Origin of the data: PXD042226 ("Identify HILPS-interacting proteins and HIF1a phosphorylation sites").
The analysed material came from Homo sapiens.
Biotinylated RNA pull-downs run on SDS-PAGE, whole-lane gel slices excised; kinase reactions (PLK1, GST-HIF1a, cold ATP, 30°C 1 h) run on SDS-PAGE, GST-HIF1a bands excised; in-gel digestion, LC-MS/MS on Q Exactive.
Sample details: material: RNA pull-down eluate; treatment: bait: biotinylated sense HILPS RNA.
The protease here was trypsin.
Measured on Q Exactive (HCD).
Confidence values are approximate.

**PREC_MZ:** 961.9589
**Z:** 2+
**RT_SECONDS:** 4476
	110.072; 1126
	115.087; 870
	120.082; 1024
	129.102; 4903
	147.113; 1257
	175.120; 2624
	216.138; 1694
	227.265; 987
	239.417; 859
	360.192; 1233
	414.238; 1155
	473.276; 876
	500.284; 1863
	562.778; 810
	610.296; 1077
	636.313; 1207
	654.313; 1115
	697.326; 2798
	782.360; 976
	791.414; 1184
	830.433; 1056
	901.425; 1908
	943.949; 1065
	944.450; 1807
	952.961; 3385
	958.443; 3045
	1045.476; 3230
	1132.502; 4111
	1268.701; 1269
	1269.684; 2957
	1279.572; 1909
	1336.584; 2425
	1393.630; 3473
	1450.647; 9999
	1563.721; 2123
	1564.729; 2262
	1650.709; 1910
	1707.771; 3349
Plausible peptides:
  SKGSLGGGFSSGGFSGGSFSR - 0.99
PTMs: none
Molecular formula: C82H123N25O29
Calculated monoisotopic mass: 1921.8919 Da
Mass error: +5.9 ppm
Share of listed intensity explained: 68%
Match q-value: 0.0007
Protein match: Keratin, type I cytoskeletal 10 (KRT10, P13645)
Position in protein: 39-59
Species: Homo sapiens
Precursor neutral mass: 1921.903 Da
Cleavage: one end was not made by the enzyme
Order not fixed by the main ion series: S1-K2, G3-S4, G13-F14, G16-S20
Annotated peaks:
  175.120 y1
  610.296 y6
  697.326 y7
  901.425 y9
  958.443 y10
  1045.476 y11
  1132.502 y12
  1279.572 y13
  1336.584 y14
  1393.630 y15
  1450.647 y16
  1563.721 y17
  782.360 y17^2+
  1707.771 y19
  216.138 b2
  360.192 b4
  473.276 b5
  791.414 b9
  952.961 parent-18^2+
  120.082 Imm-F
  1564.729 y17 iso1